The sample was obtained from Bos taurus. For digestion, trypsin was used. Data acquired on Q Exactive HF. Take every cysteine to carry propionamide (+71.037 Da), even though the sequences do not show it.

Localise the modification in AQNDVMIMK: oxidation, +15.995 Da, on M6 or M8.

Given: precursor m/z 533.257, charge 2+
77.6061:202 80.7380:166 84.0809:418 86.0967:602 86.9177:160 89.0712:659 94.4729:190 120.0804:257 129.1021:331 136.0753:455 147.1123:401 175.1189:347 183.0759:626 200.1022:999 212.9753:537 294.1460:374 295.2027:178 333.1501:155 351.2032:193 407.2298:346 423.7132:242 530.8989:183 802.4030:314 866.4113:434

Judged by y2 at 294.1460 and y3 at 407.2298, the fit is to M8 and not to M6. Site: M8. Peptide: AQNDVMIM[Oxidation]K.

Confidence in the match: 98%
Peak annotations: imm K-NH3 84.0809 | imm L/I 86.0967 | y1-H2O 129.1021 | y1 147.1123 | b2-NH3 183.0759 | b2 200.1022 | y2 294.1460 | y3 407.2298 | y7 866.4113